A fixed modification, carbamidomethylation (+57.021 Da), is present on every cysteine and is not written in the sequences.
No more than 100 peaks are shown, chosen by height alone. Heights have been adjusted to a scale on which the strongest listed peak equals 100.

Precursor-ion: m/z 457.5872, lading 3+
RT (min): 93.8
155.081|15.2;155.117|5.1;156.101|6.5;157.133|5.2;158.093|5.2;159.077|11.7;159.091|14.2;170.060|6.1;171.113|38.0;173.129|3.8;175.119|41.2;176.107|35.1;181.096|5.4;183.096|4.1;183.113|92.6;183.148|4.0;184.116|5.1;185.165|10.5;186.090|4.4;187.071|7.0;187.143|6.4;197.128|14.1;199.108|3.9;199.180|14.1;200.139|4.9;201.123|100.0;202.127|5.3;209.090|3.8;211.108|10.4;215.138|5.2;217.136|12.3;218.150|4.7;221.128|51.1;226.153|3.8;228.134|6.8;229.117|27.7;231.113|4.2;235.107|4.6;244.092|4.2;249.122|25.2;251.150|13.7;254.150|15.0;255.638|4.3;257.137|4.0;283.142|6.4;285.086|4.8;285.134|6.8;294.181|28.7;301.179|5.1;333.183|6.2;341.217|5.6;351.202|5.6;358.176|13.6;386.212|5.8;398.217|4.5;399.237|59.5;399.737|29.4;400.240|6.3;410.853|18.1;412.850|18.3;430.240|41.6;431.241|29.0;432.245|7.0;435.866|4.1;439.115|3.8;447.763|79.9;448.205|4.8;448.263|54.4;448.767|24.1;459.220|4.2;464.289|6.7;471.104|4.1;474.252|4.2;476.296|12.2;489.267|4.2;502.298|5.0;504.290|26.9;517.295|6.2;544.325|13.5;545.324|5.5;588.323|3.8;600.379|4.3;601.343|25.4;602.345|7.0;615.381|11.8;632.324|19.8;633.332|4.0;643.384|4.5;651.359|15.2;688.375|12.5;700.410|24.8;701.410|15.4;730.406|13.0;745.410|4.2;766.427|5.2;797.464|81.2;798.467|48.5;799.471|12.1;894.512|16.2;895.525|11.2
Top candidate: EVFTPPGVLHFK
P(correct): 99%
Competing matches: -
Modifications: none
Chemical formula: C67H99N15O16
Monoisotopic mass: 1369.7394 Da
Error: +0.3 ppm
Share of listed intensity explained: 49%
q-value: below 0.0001
Protein: NG,NG-dimethylarginine dimethylaminohydrolase, putative (SPOA0064, Q5LLG3)
Protein's organism: Ruegeria pomeroyi
Observed mass: 1369.740 Da
Order not shown by the fragments: E1-V2, F3-T4, L9-H10, F11-K12
Annotated peaks: 201.123: a2; 202.127: a2 iso1; 211.108: b2-18; 229.117: b2; 254.150: internal-PGV; 294.181: y2; 351.202: internal-PPGV; 358.176: b3-18; 398.217: internal-LHF; 399.237: y7^2; 399.737: y7^2 iso1; 400.240: y7^2 iso2; 447.763: y8^2; 448.263: y8^2 iso1; 448.767: y8^2 iso2; 459.220: b4-18; 464.289: internal-PPGVL; 504.290: internal-PGVLH; 544.325: y4; 545.324: y4 iso1; 601.343: internal-PPGVLH; 602.345: internal-PPGVLH iso1; 643.384: y5; 651.359: internal-PGVLHF; 700.410: y6; 701.410: y6 iso1; 797.464: y7; 798.467: y7 iso1; 799.471: y7 iso2; 894.512: y8

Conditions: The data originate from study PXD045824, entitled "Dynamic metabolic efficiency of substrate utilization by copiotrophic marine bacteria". The study covers Alteromonas macleodii and Ruegeria pomeroyi DSS-3. Sample conditions: strain: DSS-3; material: cells; medium: acetate. Protease for the digest: trypsin. Run on Orbitrap Fusion.